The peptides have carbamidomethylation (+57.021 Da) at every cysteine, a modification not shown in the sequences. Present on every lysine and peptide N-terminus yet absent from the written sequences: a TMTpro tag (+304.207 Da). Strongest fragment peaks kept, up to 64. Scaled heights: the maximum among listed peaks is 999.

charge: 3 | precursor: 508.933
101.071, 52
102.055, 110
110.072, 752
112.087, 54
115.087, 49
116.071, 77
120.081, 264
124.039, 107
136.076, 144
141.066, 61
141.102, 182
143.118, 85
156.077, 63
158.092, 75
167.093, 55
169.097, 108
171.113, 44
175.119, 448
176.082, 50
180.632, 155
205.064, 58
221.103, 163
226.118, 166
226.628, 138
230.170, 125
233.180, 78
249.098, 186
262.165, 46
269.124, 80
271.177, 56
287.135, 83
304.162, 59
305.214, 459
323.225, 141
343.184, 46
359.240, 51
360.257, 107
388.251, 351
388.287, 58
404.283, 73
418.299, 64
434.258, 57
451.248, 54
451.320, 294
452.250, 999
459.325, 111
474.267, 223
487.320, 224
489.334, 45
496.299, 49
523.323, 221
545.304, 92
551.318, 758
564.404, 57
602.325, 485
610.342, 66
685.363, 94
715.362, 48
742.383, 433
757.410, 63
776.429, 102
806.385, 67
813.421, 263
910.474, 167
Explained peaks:
immonium E: 102.055
immonium R-NH3: 112.087
y1-NH3: 158.092
y1: 175.119
PAG internal: 226.118
y2-NH3: 287.135
y2: 304.162
cleaved tag: 305.214
b1: 452.250
y4: 474.267
b2-CH4SO: 487.320
a2: 523.323
y5: 545.304
b2: 551.318
y6: 602.325
y7-CH4SO: 685.363
y8-CH4SO: 742.383
b5: 776.429
y8: 806.385
y9-CH4SO: 813.421
y10-CH4SO: 910.474
ID: M[Oxidation]VPAGM[Oxidation]GAGLER 99%
Intensity explained: 53%
Bond coverage: 9 of 11
Protein: Heterogeneous nuclear ribonucleoprotein M (HNRNPM, P52272)
Observed mass: 1523.777 Da
Residues the ladder does not order: P3-A4, G9-L10

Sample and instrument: Source species: Homo sapiens. Sample details: strain: PC3; fraction: 8. Cleaved with trypsin. The spectra come from Q Exactive, and fragmentation was by HCD.